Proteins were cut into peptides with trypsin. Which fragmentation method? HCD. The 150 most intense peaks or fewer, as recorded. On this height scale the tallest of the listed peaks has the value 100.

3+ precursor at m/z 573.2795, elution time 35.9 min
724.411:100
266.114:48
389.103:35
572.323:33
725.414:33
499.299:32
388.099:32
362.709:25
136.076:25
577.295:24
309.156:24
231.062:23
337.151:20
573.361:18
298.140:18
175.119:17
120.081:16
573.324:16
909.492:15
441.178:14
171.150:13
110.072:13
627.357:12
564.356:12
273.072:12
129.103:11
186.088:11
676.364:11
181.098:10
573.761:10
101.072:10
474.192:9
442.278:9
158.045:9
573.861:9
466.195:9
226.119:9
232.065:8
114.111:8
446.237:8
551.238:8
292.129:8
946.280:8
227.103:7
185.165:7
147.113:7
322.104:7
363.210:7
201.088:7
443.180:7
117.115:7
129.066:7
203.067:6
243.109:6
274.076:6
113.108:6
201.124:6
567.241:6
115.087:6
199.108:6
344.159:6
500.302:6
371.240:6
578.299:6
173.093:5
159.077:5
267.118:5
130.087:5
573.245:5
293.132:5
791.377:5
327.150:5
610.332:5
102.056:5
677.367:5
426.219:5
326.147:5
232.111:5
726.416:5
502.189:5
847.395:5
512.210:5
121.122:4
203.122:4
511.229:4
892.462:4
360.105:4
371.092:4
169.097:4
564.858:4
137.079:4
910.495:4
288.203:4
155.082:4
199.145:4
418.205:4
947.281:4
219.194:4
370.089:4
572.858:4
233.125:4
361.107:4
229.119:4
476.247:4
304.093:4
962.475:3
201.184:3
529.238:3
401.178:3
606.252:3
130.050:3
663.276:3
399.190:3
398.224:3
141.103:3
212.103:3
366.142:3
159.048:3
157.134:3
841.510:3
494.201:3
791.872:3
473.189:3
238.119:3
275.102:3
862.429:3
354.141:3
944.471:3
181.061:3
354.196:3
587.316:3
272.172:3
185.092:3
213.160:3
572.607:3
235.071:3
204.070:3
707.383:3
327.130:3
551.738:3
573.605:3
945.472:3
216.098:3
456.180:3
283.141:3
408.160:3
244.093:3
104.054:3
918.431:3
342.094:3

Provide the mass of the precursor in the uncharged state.
That works out to 1716.817 Da: (m/z − 1.00728) × 3.

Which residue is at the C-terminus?
Arginine, written R.

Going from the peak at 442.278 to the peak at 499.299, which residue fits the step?
gap=57.021; residue=glycine (G); residue mass=57.021

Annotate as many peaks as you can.
101.072 immonium Q, 102.056 immonium E, 175.119 y1, 212.103 int. GPG, 216.098 int. TGG, 226.119 int. GPA, 238.119 a3, 243.109 int. GGQ, 266.114 b3, 267.118 b3 13C, 283.141 int. GQP, 288.203 y2, 298.140 int. PAE, 309.156 a4, 337.151 b4, 344.159 int. TGGQ, 354.196 y7-NH3++, 362.709 y7++, 363.210 y7++ 13C, 399.190 int. PAET, 442.278 y4, 466.195 b5, 499.299 y5, 500.302 y5 13C, 567.241 b6, 606.252 b7-H2O, 610.332 y6-NH3, 627.357 y6, 663.276 b8-H2O, 707.383 y7-NH3, 724.411 y7, 725.414 y7 13C, 726.416 y7 13C2, 892.462 y9-NH3, 909.492 y9, 910.495 y9 13C

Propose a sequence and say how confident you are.
(-17.03)-QGPAETGGQGQPQGPGLR, almost certain, 99%

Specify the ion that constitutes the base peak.
m/z 724.411 represents y7, namely the last 7 residues (PQGPGLR), charge 1+.

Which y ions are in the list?
y1, y2, y4, y5, y6, y7 and y9.

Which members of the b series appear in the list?
b3, b4, b5 and b6.

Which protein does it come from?
Protein SCO2 homolog, mitochondrial (SCO2, O43819), residues 41 to 58.